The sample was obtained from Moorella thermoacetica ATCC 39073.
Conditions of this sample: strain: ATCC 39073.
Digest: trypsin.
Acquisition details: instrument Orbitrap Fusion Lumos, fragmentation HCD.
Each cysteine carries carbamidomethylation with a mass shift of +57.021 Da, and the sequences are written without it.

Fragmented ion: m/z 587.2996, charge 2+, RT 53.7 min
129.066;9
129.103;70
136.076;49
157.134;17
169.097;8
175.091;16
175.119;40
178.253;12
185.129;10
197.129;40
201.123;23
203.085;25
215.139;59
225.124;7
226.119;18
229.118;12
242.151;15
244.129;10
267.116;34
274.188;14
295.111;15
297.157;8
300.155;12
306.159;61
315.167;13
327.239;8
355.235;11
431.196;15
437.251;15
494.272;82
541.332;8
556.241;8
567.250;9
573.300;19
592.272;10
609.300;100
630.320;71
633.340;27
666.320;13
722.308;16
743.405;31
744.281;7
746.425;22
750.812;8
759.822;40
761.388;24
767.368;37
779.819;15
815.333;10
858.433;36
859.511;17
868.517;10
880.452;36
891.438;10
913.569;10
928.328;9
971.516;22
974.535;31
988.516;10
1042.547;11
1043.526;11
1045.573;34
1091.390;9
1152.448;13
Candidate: MALDIGPETAR
Match probability: 99%
Alternatives: none found
PTMs: none
Formula: C49H84N14O17S
Precursor mass error: -1.1 ppm
Bonds covered: 7 of 10
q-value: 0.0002
Neutral mass: 1172.585 Da
Termini: one end was not made by the enzyme
Residues whose order the peaks leave open: P7-A10
What each peak is:
* 175.119 = y1 +R
* 573.300 = y5
* 630.320 = y6 +G
* 743.405 = y7 +I
* 858.433 = y8 +D
* 971.516 = y9 +L
* 1042.547 = y10 +A
* 203.085 = b2 +MA
* 431.196 = b4 +LD
* 175.091 = a2